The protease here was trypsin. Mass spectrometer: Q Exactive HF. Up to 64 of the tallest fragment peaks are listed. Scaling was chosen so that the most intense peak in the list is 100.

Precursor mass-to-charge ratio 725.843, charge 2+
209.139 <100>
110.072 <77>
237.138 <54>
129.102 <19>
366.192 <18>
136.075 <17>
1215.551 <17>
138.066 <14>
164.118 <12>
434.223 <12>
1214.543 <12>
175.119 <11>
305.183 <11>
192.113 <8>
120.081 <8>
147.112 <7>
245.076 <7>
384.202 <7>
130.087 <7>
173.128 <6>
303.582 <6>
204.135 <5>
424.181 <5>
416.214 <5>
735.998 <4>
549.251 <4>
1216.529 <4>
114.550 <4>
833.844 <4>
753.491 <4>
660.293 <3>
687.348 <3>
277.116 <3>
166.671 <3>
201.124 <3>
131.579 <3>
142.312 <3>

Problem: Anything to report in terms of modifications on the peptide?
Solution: No reportable modification.

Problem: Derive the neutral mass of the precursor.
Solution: 1449.671 Da = 2 × (m/z − 1.00728).

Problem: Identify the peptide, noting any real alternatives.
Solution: HVFFELEDETGK
Match probability: 90%
Alternative assignments: none found

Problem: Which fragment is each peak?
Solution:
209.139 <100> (a2)
110.072 <77> (imm(H))
237.138 <54> (b2)
129.102 <19> (y1-H2O)
366.192 <18> (b3-H2O)
136.075 <17> (unknown)
1215.551 <17> (y10 13C)
138.066 <14> (unknown)
164.118 <12> (unknown)
434.223 <12> (y4)
1214.543 <12> (y10)
175.119 <11> (unknown)
305.183 <11> (y3)
192.113 <8> (unknown)
120.081 <8> (imm(F))
147.112 <7> (y1)
245.076 <7> (int ED)
384.202 <7> (b3)
130.087 <7> (y1-NH3)
173.128 <6> (unknown)
303.582 <6> (unknown)
204.135 <5> (y2)
424.181 <5> (unknown)
416.214 <5> (y4-H2O)
735.998 <4> (unknown)
549.251 <4> (y5)
1216.529 <4> (unknown)
114.550 <4> (unknown)
833.844 <4> (unknown)
753.491 <4> (unknown)
660.293 <3> (y6-H2O)
687.348 <3> (unknown)
277.116 <3> (int FE)
166.671 <3> (unknown)
201.124 <3> (unknown)
131.579 <3> (unknown)
142.312 <3> (unknown)

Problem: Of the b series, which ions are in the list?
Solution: b2 and b3.